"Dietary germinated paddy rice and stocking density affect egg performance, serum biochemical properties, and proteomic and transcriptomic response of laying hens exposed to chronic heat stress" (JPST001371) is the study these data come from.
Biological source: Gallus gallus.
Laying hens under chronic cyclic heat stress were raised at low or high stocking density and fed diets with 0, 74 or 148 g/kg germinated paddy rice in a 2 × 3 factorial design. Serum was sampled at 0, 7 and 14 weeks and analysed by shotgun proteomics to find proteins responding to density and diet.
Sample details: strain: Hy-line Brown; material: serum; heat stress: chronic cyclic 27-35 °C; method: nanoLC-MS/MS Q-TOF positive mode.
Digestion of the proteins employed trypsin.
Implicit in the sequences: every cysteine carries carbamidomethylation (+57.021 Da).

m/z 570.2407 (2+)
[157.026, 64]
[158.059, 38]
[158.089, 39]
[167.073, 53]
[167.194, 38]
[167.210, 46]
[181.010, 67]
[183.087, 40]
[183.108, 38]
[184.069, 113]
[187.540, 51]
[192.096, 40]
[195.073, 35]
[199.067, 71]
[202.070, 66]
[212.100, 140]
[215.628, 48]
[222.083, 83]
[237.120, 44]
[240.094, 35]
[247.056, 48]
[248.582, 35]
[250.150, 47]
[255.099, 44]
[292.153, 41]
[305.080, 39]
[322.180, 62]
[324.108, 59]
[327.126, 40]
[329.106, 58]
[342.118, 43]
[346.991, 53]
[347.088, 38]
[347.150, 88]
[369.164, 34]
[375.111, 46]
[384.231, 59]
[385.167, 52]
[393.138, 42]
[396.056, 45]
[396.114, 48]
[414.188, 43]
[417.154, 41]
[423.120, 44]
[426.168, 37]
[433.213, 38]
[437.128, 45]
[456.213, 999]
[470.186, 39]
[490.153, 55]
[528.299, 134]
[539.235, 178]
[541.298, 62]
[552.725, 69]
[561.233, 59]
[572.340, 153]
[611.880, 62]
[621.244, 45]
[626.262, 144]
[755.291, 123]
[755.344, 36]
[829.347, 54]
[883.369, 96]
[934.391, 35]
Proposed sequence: QQQESGCFR (prob. 0.99)
Molecular formula: C45H70N16O17S
Calculated mass: 1138.4826 Da
Mass error: -13.8 ppm
Explained intensity: 17%
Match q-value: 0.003
Protein match: Alpha-2-macroglobulin-like protein 1 (A2ML4, A0A8V1A5K3)
Taxon: Gallus gallus
Observed mass: 1138.467 Da
Residues whose order the peaks leave open: G6-C7, F8-R9
Annotation: 539.235 y4, 626.262 y5, 755.291 y6, 883.369 y7, 322.180 y2, 561.233 prec-H2O^2, 385.167 b3, 158.089 y1-NH3, 240.094 b2-NH3, 369.164 y6-H2O^2